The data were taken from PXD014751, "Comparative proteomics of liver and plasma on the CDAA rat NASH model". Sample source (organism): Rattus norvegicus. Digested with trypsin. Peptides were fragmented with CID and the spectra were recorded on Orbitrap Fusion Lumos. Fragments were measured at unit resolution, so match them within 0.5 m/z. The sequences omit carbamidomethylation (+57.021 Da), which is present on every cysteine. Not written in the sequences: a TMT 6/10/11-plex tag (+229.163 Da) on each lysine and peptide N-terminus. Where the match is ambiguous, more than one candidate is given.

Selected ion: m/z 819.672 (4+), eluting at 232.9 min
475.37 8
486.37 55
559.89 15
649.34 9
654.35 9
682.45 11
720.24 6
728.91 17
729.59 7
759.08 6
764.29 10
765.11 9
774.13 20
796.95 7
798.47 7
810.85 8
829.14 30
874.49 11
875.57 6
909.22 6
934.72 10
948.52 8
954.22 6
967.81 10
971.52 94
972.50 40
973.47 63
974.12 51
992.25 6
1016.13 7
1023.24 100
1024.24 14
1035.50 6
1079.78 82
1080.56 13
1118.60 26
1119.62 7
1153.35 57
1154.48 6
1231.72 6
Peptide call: VLIEAMVDRAEAECEVLFPGYTHLQR, very high
Modified residues: only the fixed ones
Chemical formula: C142[13C]4H232N37[15N]O43S2
Calculated monoisotopic mass: 3274.6681 Da
Bonds covered: 9 of 25
From protein: Argininosuccinate lyase (Asl, P20673)
Protein's organism: Rattus norvegicus
Neutral mass: 3274.659 Da
Assignments:
y5 654.35
y7 874.49
y8 971.52
y8^2 486.37
y9 1118.60
y9^2 559.89
y10 1231.72
y13^2 810.85
b11^2 728.91
b13^2 829.14
b14^2 909.22
b15^2 973.47
b16^2 1023.24
b17^2 1079.78
b18^2 1153.35
b12^2 or y19^3 764.29
y7 13C 875.57
y8 13C 972.50
y9 13C 1119.62